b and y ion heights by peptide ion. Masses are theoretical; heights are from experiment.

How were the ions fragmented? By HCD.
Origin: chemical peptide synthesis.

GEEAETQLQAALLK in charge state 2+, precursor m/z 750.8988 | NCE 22
147.113 | 26.0 y1+ / 187.071 | 46.0 b2+ / 260.197 | 33.0 y2+ / 316.114 | 39.0 b3+ /
373.281 | 35.0 y3+ / 387.151 | 35.0 b4+ / 444.318 | 23.0 y4+ / 493.306 | 3.0 y9++ /
515.355 | 33.0 y5+ / 516.194 | 43.0 b5+ / 557.827 | 2.0 y10++ / 593.346 | 8.0 y11++ /
617.241 | 23.0 b6+ / 643.414 | 47.0 y6+ / 657.867 | 27.0 y12++ / 722.388 | 1.0 y13++ /
745.300 | 20.0 b7+ / 756.498 | 57.0 y7+ / 858.384 | 21.0 b8+ / 884.556 | 46.0 y8+ /
985.604 | 100.0 y9+ / 986.443 | 8.0 b9+ / 1057.480 | 10.0 b10+ / 1114.647 | 56.0 y10+ /
1128.517 | 16.0 b11+ / 1185.684 | 34.0 y11+ / 1241.601 | 13.0 b12+ / 1314.726 | 7.0 y12+ /
1354.685 | 12.0 b13+

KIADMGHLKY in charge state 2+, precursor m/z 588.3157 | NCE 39
182.081 | 38.5 y1+ / 242.186 | 61.5 b2+ / 310.176 | 100.0 y2+ / 313.223 | 7.7 b3+ /
377.189 | 15.4 b7++ / 423.260 | 15.4 y3+ / 428.250 | 7.7 b4+ / 560.319 | 15.4 y4+ /
616.312 | 15.4 b6+ / 617.341 | 15.4 y5+ / 748.381 | 23.1 y6+ / 753.371 | 46.2 b7+ /
866.455 | 15.4 b8+ / 934.445 | 30.8 y8+ / 1047.529 | 7.7 y9+

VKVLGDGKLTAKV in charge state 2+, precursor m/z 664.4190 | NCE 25
228.171 | 47.0 b2+ / 246.181 | 13.0 y2+ / 317.218 | 4.0 y3+ / 327.239 | 27.0 b3+ /
418.266 | 6.0 y4+ / 440.323 | 14.0 b4+ / 531.350 | 5.0 y5+ / 550.837 | 28.0 y11++ /
605.880 | 100.0 b12++ / 612.372 | 13.0 b6+ / 614.885 | 44.0 y12++ / 716.466 | 15.0 y7+ /
831.493 | 8.0 y8+ / 888.515 | 42.0 y9+ / 910.572 | 4.0 b9+ / 1001.599 | 44.0 y10+ /
1011.620 | 5.0 b10+ / 1082.657 | 17.0 b11+ / 1100.667 | 55.0 y11+

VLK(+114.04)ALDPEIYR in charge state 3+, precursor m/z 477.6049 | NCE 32
175.119 | 11.0 y1+ / 213.160 | 12.0 b2+ / 338.182 | 18.0 y2+ / 339.184 | 61.0 y5++ /
377.727 | 2.0 b6++ / 396.698 | 2.0 y6++ / 451.266 | 49.0 y3+ / 455.298 | 8.0 b3+ /
526.335 | 7.0 b4+ / 580.309 | 42.0 y4+ / 609.828 | 5.0 y9++ / 639.419 | 6.0 b5+ /
677.362 | 100.0 y5+ / 754.446 | 9.0 b6+ / 792.389 | 10.0 y6+ / 905.473 | 11.0 y7+ /
976.510 | 10.0 y8+ / 980.541 | 1.0 b8+

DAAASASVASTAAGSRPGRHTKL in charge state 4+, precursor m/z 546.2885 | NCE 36
132.102 | 1.2 y1+ / 187.071 | 89.6 b2+ / 258.108 | 54.6 b3+ / 260.197 | 1.2 y2+ /
329.146 | 11.6 b4+ / 370.216 | 2.3 y10+++ / 416.178 | 2.3 b5+ / 417.574 | 1.2 y12+++ /
487.215 | 1.2 b6+ / 498.303 | 2.3 y4+ / 554.820 | 11.6 y10++ / 574.247 | 2.3 b7+ /
590.339 | 23.3 y11++ / 625.857 | 25.6 y12++ / 676.381 | 22.1 y13++ / 719.897 | 60.4 y14++ /
755.416 | 100.0 y15++ / 804.950 | 19.8 y16++ / 808.479 | 2.3 y7+ / 848.466 | 30.2 y17++ /
883.985 | 8.1 y18++ / 927.501 | 7.0 y19++

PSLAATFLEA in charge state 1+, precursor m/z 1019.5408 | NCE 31
185.092 | 26.0 b2+ / 219.098 | 4.0 y2+ / 298.176 | 63.0 b3+ / 332.182 | 8.0 y3+ /
369.213 | 100.0 b4+ / 440.250 | 65.0 b5+ / 479.250 | 6.0 y4+ / 541.298 | 45.0 b6+ /
580.298 | 2.0 y5+ / 651.335 | 2.0 y6+ / 688.366 | 38.0 b7+ / 801.451 | 19.0 b8+ /
930.493 | 11.0 b9+

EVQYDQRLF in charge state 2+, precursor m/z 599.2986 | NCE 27
166.086 | 28.0 y1+ / 229.118 | 57.0 b2+ / 279.170 | 18.0 y2+ / 339.682 | 2.0 y5++ /
357.177 | 67.0 b3+ / 421.214 | 7.0 y6++ / 435.271 | 14.0 y3+ / 460.217 | 100.0 b7++ /
485.243 | 7.0 y7++ / 520.240 | 75.0 b4+ / 534.777 | 2.0 y8++ / 563.330 | 47.0 y4+ /
635.267 | 23.0 b5+ / 678.357 | 61.0 y5+ / 841.420 | 100.0 y6+ / 919.427 | 21.0 b7+ /
969.479 | 56.0 y7+ / 1032.511 | 4.0 b8+ / 1068.547 | 19.0 y8+

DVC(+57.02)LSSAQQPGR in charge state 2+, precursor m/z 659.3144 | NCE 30
175.119 | 3.0 y1+ / 215.103 | 12.0 b2+ / 329.193 | 48.0 y3+ / 375.133 | 48.0 b3+ /
457.252 | 14.0 y4+ / 488.217 | 7.0 b4+ / 552.267 | 6.0 y10++ / 575.249 | 4.0 b5+ /
585.310 | 17.0 y5+ / 656.347 | 19.0 y6+ / 733.319 | 1.0 b7+ / 743.379 | 38.0 y7+ /
830.411 | 100.0 y8+ / 943.496 | 36.0 y9+ / 989.436 | 2.0 b9+ / 1103.526 | 16.0 y10+

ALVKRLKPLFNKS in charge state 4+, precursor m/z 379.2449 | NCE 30
106.050 | 40.0 y1+ / 185.128 | 33.0 b2+ / 234.145 | 33.0 y2+ / 248.132 | 3.0 y4++ /
348.188 | 29.0 y3+ / 353.200 | 50.0 y6++ / 368.229 | 4.0 y9+++ / 410.928 | 17.0 y10+++ /
443.950 | 100.0 y11+++ / 453.816 | 12.0 b8++ / 481.645 | 47.0 y12+++ / 495.256 | 47.0 y4+ /
510.358 | 7.0 b9++ / 568.393 | 4.0 b5+ / 583.892 | 7.0 b10++ / 608.340 | 17.0 y5+ /
615.888 | 37.0 y10++ / 665.422 | 16.0 y11++ / 705.393 | 32.0 y6+ / 809.572 | 7.0 b7+

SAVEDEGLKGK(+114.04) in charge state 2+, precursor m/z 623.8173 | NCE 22
159.076 | 20.0 b2+ / 258.145 | 44.0 b3+ / 261.156 | 10.0 y1+ / 318.177 | 29.0 y2+ /
387.187 | 27.0 b4+ / 446.272 | 43.0 y3+ / 495.249 | 18.0 y8++ / 502.214 | 18.0 b5+ /
544.783 | 96.0 y9++ / 559.356 | 16.0 y4+ / 580.301 | 7.0 y10++ / 616.378 | 48.0 y5+ /
631.257 | 16.0 b6+ / 688.278 | 9.0 b7+ / 745.420 | 28.0 y6+ / 801.362 | 26.0 b8+ /
860.447 | 78.0 y7+ / 929.457 | 10.0 b9+ / 986.479 | 6.0 b10+ / 989.490 | 100.0 y8+ /
1088.558 | 18.0 y9+

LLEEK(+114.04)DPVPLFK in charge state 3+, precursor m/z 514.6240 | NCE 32
147.113 | 7.0 y1+ / 227.175 | 20.0 b2+ / 252.663 | 9.0 y4++ / 294.181 | 31.0 y2+ /
350.723 | 4.0 y6++ / 356.218 | 3.0 b3+ / 407.265 | 7.0 y3+ / 421.716 | 1.0 b6++ /
485.261 | 2.0 b4+ / 504.318 | 100.0 y4+ / 529.306 | 3.0 y8++ / 603.386 | 3.0 y5+ /
658.348 | 1.0 y10++ / 700.439 | 29.0 y6+ / 714.890 | 3.0 y11++ / 727.398 | 2.0 b5+ /
815.466 | 10.0 y7+ / 842.425 | 8.0 b6+ / 939.478 | 2.0 b7+ / 1038.547 | 2.0 b8+ /
1057.604 | 2.0 y8+

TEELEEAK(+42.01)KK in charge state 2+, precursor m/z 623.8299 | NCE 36
147.113 | 8.0 y1+ / 231.098 | 100.0 b2+ / 275.208 | 22.0 y2+ / 360.140 | 44.0 b3+ /
387.721 | 2.0 y6++ / 444.263 | 7.0 y7++ / 445.313 | 23.0 y3+ / 473.224 | 4.0 b4+ /
508.785 | 9.0 y8++ / 516.350 | 29.0 y4+ / 573.306 | 6.0 y9++ / 645.393 | 34.0 y5+ /
774.436 | 53.0 y6+ / 887.520 | 43.0 y7+ / 1016.562 | 45.0 y8+ / 1145.605 | 3.0 y9+

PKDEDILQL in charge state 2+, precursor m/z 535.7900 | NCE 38
132.102 | 27.0 y1+ / 226.155 | 20.0 b2+ / 260.160 | 12.0 y2+ / 293.129 | 9.0 b5++ /
341.182 | 12.0 b3+ / 349.671 | 5.0 b6++ / 470.225 | 13.0 b4+ / 585.251 | 57.0 b5+ /
698.336 | 100.0 b6+ / 811.420 | 23.0 b7+ / 939.478 | 3.0 b8+